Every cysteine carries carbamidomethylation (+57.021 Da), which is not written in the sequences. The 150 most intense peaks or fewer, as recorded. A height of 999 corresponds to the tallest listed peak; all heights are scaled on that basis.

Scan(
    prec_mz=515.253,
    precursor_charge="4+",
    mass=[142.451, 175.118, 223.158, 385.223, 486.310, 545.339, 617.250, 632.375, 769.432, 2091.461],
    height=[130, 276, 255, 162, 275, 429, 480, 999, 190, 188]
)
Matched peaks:
  175.118 y1+ +R
  545.339 y5+
  632.375 y6+ +S
  769.432 y7+ +H
  385.223 y7++
Possible peptides:
1) IEDRTDPFEADHSSALVR, probability 0.60
Observed mass: 2056.983 Da

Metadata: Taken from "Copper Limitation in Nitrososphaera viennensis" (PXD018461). The sample comes from Nitrososphaera viennensis EN76. Experimental condition: strain: EN76; material: cells; treatment: copper limitation (TETA chelator); time: 13 days; extract: TRIzol protein extract. Proteins were proteolysed with trypsin. Instrument of acquisition: Q Exactive Plus. Peaks come from MaxQuant's processed lists, in which most multiply charged fragments are given as 1+.